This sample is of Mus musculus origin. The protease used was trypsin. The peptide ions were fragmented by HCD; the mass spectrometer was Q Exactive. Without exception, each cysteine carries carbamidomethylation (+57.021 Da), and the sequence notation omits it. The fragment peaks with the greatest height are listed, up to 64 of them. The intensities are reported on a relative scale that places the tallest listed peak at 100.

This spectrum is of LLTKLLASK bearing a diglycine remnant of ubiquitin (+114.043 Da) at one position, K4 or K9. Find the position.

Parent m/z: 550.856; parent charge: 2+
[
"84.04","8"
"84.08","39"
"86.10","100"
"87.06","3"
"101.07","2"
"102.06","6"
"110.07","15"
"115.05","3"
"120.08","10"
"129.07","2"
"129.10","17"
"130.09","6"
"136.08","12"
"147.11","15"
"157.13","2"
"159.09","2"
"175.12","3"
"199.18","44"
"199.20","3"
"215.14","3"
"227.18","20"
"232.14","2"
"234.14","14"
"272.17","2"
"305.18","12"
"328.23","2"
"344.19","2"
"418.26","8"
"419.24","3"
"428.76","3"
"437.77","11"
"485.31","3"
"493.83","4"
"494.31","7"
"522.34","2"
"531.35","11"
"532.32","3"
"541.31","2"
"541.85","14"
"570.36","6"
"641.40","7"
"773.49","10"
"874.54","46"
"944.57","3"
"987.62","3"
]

Modification site K4, peptide LLTK[GG]LLASK. Take y1 at 147.11, y2 at 234.14 and y3 at 305.18: this evidence fits K4 and not K9.

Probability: 0.99
Annotated peaks:
ion	m/z
immonium L/I	86.10
y7	874.54
a2	199.18
immonium K-NH3	84.08
b2	227.18
y1-H2O	129.10
y1	147.11
y2	234.14
precursor-H2O^2	541.85
y3	305.18
y7^2	437.77
y5	531.35
y6	773.49
y4	418.26
y8^2	494.31
y1-NH3	130.09
b4	570.36
y8	987.62
internal LT	215.14
y7-H2O^2	428.76
y8-H2O^2	485.31
b3	328.23